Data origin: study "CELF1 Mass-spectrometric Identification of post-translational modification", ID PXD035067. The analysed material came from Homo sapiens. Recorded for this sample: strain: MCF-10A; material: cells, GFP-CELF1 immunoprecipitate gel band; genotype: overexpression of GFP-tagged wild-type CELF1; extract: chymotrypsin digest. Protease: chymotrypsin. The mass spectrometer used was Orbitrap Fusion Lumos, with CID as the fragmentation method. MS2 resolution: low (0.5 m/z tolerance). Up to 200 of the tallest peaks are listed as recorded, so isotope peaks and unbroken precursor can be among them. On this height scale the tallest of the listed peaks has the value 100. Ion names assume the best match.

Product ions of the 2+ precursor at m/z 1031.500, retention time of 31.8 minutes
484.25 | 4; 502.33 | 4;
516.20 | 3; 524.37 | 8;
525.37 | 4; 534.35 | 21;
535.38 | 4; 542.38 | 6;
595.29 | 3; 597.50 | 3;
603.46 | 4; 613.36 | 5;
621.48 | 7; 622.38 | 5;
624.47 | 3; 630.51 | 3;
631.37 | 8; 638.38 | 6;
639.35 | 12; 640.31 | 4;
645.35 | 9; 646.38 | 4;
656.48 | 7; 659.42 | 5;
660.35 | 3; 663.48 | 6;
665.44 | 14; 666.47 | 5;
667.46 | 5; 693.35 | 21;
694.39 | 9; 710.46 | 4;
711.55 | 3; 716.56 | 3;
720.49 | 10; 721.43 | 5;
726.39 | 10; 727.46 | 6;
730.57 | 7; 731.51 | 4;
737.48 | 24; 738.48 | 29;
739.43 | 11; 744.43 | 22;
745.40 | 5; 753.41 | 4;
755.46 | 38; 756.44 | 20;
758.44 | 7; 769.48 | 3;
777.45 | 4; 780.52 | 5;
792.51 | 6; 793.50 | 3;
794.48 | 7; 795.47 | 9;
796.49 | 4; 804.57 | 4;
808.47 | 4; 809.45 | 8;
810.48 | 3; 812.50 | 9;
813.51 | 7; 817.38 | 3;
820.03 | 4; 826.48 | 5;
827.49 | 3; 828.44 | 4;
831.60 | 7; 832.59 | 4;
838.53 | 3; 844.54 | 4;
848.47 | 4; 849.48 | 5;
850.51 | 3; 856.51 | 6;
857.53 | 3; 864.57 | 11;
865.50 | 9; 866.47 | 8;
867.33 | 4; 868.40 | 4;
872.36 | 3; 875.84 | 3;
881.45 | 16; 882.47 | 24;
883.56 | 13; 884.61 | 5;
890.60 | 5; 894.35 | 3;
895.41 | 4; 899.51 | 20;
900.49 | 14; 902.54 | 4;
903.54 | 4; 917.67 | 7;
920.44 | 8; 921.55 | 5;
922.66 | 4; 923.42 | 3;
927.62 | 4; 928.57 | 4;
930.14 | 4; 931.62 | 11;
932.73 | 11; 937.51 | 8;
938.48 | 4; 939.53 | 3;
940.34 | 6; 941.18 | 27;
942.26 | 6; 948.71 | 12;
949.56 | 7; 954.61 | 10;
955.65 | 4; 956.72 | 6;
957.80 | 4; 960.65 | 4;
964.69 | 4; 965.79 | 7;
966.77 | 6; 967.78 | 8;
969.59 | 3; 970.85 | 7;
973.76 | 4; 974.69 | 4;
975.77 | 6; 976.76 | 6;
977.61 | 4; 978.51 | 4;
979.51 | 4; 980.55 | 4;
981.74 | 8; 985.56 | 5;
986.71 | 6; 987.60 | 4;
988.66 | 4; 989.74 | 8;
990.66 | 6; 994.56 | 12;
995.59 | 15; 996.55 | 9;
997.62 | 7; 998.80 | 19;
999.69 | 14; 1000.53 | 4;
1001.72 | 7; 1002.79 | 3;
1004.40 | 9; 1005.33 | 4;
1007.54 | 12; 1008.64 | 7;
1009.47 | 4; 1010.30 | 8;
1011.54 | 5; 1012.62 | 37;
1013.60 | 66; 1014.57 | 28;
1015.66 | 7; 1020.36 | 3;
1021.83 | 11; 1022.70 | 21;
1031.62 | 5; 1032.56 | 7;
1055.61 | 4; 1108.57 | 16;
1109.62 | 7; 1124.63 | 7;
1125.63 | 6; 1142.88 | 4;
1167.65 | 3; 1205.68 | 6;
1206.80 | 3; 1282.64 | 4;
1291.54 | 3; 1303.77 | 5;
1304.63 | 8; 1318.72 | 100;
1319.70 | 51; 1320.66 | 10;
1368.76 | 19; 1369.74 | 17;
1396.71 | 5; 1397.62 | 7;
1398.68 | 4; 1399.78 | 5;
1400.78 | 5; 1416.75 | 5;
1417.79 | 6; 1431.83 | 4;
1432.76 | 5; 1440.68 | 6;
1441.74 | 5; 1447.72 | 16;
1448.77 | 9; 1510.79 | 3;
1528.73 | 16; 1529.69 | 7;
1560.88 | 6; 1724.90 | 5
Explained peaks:
* 534.35 = y4
* 663.48 = y5 +E
* 792.51 = y6 +E
* 920.44 = y7 +Q
* 1007.54 = y8 +S
* 1108.57 = y9 +T
* 1318.72 = y11 +PI
* 1447.72 = y12 +E
* 1560.88 = y13 +L
* 502.33 = b5
* 744.43 = b7 +LE
* 954.61 = b9 +PI
* 1055.61 = b10 +T
* 1399.78 = b13 +SQE
* 1528.73 = b14 +E
* 1724.90 = b16 +PV
* 941.18 = b17++ +R
* 645.35 = y5-H2O
* 484.25 = b5-H2O
* 726.39 = b7-H2O
* 1124.63 = b11-H2O
* 1022.70 = precursor-H2O++
* 535.38 = y4 isotope
* 727.46 = b7-H2O isotope
* 745.40 = b7 isotope
* 793.50 = y6 isotope
* 921.55 = y7 isotope
* 955.65 = b9 isotope
* 1008.64 = y8 isotope
* 1109.62 = y9 isotope
* 1319.70 = y11 isotope
* 1400.78 = b13 isotope
* 1448.77 = y12 isotope
* 1529.69 = b14 isotope
Suggested sequence: IDSADLEPITSQEEPVRY [99%]
Mods: none; Molecular formula: C89H140N22O34; Cleavages seen: 11 of 17; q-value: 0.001; Organism: Homo sapiens; Order not shown by the fragments: I1-D5, P8-I9, P15-V16